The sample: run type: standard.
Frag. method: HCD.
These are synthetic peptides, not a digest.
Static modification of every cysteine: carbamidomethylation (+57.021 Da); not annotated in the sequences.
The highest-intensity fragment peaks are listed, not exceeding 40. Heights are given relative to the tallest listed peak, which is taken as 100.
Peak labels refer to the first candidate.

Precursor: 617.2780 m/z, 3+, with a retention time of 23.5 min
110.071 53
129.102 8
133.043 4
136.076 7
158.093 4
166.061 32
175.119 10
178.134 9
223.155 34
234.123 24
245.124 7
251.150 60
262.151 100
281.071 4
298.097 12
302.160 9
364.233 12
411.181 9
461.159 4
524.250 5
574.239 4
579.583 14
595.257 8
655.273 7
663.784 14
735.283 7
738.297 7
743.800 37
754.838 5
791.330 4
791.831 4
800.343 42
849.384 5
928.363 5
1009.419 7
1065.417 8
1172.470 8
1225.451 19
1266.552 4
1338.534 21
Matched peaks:
175.119  y1 +R
262.151  y2 +S
524.250  y4 +FD
595.257  y9^2+
743.800  y11^2+ +CH
800.343  y12^2+ +L
579.583  y13^3+ +H
251.150  b2 +IH
364.233  b3 +L
158.093  y1-17
245.124  y2-17
849.384  y7-17
1009.419  y8-17
1172.470  y9-17
735.283  y11-17^2+
791.330  y12-18^2+
791.831  y12-17^2+
223.155  a2
298.097  CH internal
411.181  HLC internal
461.159  CHY internal
110.071  immonium H
133.043  immonium C(cam)
136.076  immonium Y
Leading candidate: IHLCHYCGERFDSR
Est. probability: 0.90
Modifications: only the fixed ones | Molecular formula: C78H116N26O23S2 | Share of listed intensity explained: 72% | Precursor neutral mass: 1848.812 Da | Order not fixed by the main ion series: C4-H5, Y6-R10, F11-D12